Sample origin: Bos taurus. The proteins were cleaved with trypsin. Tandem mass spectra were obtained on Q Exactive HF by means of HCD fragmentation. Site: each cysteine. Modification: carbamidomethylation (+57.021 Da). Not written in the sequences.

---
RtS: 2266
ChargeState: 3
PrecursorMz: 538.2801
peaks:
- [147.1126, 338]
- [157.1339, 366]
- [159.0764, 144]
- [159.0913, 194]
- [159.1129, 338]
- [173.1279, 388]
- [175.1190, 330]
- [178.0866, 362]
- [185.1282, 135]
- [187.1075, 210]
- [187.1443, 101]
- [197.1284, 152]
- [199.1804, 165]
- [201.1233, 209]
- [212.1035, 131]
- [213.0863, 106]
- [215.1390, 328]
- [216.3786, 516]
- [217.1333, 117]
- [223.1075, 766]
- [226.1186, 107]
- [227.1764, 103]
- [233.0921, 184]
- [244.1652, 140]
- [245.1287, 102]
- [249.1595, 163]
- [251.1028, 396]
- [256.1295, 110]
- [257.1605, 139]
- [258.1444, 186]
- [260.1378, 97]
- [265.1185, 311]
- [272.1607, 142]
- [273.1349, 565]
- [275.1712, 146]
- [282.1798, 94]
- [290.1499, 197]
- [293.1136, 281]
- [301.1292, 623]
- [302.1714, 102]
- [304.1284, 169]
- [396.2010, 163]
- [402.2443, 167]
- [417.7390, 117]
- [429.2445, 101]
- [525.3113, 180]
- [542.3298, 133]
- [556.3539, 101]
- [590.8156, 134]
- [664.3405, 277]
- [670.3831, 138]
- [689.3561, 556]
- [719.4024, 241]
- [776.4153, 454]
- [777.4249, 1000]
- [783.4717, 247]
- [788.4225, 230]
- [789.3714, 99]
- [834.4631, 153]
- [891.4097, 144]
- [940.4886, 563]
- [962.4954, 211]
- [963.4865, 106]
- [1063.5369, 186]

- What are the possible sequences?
  YSVSITWGGHHIQK 99%

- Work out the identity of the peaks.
  y1 147.1126
y2 275.1712
y4 525.3113
y7 776.4153
y8 962.4954
y9 1063.5369
b2 251.1028
y2-H2O 257.1605
y2-NH3 258.1444
b2-H2O 233.0921
a2 223.1075
int(WGG) 301.1292
int(SIT) 302.1714
imm. W 159.0913

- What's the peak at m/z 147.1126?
  mz=147.1126; ion=y1; description=the last residue (K), charge 1+

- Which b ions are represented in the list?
  b2.

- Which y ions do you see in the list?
  y1, y2, y4, y7, y8 and y9.